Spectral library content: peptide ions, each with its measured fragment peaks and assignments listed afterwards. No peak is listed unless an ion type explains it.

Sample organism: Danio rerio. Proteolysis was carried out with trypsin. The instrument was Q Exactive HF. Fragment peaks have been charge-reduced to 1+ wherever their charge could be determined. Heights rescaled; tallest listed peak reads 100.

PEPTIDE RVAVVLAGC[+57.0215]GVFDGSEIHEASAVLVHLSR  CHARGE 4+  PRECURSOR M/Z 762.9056
(213.161 4.91) = int. VL | (242.150 4.34) = y6(3+) | (262.149 5.65) = y2 | (375.236 3.86) = y3 | (383.751 6.60) = b8(2+) | (512.291 10.02) = y4 | (525.353 18.41) = b5 | (638.436 29.15) = b6 | (709.474 35.99) = b7 | (716.403 4.57) = y13(2+) |
(724.451 10.91) = y6 | (766.491 11.28) = b8 | (926.516 6.64) = b9 | (975.507 3.98) = y18-NH3(2+) | (983.548 25.42) = b10 | (1052.613 10.26) = y10 | (1082.621 16.88) = b11 | (1181.661 18.33) = y11 | (1318.702 11.62) = y12 | (1704.902 26.71) = y16 |
(1819.931 35.79) = y17 | (1967.009 100.00) = y18 | (2123.085 21.75) = y20
Est. probability: 99%